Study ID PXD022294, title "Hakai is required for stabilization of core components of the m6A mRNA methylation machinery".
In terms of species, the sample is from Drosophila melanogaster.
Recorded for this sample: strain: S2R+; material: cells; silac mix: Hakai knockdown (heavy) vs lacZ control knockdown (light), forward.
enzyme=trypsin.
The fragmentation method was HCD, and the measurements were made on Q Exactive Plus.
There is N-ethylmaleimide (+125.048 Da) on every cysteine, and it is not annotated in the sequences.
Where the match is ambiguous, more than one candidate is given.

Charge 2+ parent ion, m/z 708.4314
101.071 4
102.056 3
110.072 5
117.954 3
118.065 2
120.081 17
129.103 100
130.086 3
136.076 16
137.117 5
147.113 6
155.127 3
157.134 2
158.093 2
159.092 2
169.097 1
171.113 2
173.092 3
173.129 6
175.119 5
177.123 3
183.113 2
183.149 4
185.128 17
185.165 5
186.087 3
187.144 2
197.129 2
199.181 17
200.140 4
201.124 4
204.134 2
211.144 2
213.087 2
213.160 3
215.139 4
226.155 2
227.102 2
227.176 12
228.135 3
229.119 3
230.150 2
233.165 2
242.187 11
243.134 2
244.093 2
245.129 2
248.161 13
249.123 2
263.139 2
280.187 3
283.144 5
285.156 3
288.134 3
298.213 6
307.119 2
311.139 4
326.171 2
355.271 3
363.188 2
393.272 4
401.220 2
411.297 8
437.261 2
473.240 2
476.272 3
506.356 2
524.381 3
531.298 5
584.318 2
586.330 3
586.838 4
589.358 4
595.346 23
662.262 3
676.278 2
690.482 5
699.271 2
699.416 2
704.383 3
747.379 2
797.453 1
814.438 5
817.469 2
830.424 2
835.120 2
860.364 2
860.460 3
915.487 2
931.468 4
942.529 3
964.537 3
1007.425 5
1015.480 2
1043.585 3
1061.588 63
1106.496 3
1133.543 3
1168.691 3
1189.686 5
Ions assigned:
y1 +K 147.113
y2 +T 248.161
y3 +D 363.188
y4 +L 476.272
y5 +L 589.358
y6 +D 704.383
y7 +I 817.469
y8 +F 964.537
y9 +P 1061.588
y9^2 531.298
y10 +K 1189.686
y10^2 595.346
b2 +IL 227.176
b3 +K 355.271
b10 1168.691
y1-18 129.103
y1-17 130.086
y2-18 230.150
y9-18 1043.585
y10-17^2 586.838
a2 199.181
int. PFID 473.240
immonium F 120.081
Shortlist:
* ILKPFIDLLDTK (prob. 0.99)
PTMs: none
Elemental formula: C68H114N14O18
Monoisotopic mass: 1414.8436 Da
Mass error: +3.3 ppm
Intensity explained: 53%
Bonds covered: 10 of 11
Residues whose order the peaks leave open: none